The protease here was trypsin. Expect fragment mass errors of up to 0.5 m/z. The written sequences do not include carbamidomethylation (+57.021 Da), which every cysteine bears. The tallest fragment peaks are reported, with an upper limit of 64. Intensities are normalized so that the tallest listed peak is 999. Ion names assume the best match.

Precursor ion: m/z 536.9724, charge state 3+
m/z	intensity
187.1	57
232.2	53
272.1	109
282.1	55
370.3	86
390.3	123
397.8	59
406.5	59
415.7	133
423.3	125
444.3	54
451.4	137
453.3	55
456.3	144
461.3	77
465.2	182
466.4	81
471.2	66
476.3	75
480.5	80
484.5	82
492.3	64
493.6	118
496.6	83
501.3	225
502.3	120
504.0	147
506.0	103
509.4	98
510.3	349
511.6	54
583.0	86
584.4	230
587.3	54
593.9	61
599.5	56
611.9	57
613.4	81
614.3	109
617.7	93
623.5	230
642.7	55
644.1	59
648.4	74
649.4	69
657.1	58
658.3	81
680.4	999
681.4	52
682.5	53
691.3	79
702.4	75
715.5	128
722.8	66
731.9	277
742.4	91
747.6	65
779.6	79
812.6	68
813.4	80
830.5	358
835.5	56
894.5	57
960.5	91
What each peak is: 680.4 -> y6 | 830.5 -> b7 | 510.3 -> y4 | 731.9 -> b13 2+ or y13-H2O 2+ | 623.5 -> y5 | 584.4 -> b5 | 465.2 -> b8 2+ | 456.3 -> b8-H2O 2+ | 415.7 -> b7 2+ | 715.5 -> b6 | 423.3 -> y3 | 390.3 -> y7 2+ | 370.3 -> b3 | 779.6 -> y7 | 492.3 -> y4-H2O | 593.9 -> b11 2+ | 894.5 -> y8 | 453.3 -> b4-H2O | 681.4 -> y6 13C
Best candidate: KLQTLMDVGLSYIK (confident, 99%)
Modified residues: none; Calculated mass: 1607.8957 Da; Error: -0.2 ppm; Explained intensity: 51%; Order not fixed by the main ion series: K1-Q3, T4-L5, Y12-K14